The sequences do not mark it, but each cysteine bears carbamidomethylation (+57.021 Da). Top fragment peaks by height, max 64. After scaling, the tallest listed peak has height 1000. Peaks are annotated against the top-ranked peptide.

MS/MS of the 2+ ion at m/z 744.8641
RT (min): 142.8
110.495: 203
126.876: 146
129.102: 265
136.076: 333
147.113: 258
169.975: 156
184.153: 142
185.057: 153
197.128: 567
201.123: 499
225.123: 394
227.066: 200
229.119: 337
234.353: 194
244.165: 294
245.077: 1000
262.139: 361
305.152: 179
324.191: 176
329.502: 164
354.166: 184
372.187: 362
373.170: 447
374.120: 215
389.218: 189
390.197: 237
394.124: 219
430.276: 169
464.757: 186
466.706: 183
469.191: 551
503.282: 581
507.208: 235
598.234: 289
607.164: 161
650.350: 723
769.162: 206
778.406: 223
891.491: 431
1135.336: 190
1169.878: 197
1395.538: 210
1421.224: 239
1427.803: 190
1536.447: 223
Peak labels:
y1 +K 147.113
y2 +D 262.139
y3 +Q 390.197
y4 +L 503.282
y5 +F 650.350
y6 +Q 778.406
y7 +L 891.491
b2 +(pyro)-QL 225.123
b3 +E 354.166
b4 +D 469.191
b5 +E 598.234
y1-18 129.102
y3-18 372.187
y3-17 373.170
a2 197.128
int(ED-18) 227.066
int(ED) 245.077
int(EDE) 374.120
int(LQF) 389.218
Likeliest peptide: (pyro)-QLEDELQFLQDK
Chance of being right: 0.99
Close rivals: nothing close
Molecular formula: C66H101N15O24; Theoretical neutral mass: 1487.7144 Da; Precursor error: -0.5 ppm; Matched intensity: 57%; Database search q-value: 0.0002; Source protein: Periplakin (PPL, A0A671V0I1); Taxon: Sparus aurata; Observed mass: 1487.714 Da; Residues the ladder does not order: Q1-L2

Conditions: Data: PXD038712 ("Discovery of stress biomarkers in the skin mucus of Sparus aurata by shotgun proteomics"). The sample is from Sparus aurata. The sample: material: skin mucus; treatment: hypoxia. Proteins were digested with trypsin. Tandem mass spectra were obtained on Q Exactive.